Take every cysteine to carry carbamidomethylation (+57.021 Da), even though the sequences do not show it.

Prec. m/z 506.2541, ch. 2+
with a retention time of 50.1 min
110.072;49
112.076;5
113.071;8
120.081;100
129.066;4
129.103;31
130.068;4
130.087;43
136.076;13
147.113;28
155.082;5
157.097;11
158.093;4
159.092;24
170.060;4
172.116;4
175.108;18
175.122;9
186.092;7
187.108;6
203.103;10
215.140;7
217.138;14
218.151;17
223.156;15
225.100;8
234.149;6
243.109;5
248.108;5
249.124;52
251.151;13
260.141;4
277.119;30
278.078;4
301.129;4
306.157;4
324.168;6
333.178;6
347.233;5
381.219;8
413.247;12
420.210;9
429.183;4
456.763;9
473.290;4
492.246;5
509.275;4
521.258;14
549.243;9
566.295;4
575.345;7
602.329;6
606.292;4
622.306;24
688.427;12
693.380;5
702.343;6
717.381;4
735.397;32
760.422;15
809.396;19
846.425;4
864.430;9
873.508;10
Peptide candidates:
  FELTTSDAK (99%)
PTMs: none | Elemental formula: C44H70N10O17 | Error: +1.6 ppm | Measured neutral mass: 1010.494 Da | Order taken from the database: none
Matched peaks: 120.081 = Imm-F, 249.124 = a(2), 130.087 = y(1)-NH3, 735.397 = y(7), 129.103 = y(1)-H2O, 277.119 = b(2), 147.113 = y(1), 622.306 = y(6), 175.108 = internal TT-CO, 218.151 = y(2), 521.258 = y(5), 203.103 = internal TT, 864.430 = y(8), 420.210 = y(4), 215.140 = internal LT, 333.178 = y(3), 717.381 = y(7)-H2O, 846.425 = y(8)-H2O

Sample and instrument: Derived from Bombyx mori. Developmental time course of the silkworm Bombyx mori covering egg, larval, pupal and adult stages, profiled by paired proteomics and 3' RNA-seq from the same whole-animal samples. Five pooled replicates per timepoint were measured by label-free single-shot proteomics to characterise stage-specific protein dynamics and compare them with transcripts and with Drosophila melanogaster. Sample details: material: whole animal; time: pupa, day 3 post-pupation; stage: pupa. Digestion enzyme: trypsin. Spectra were acquired by HCD fragmentation; the instrument was Orbitrap Exploris 480.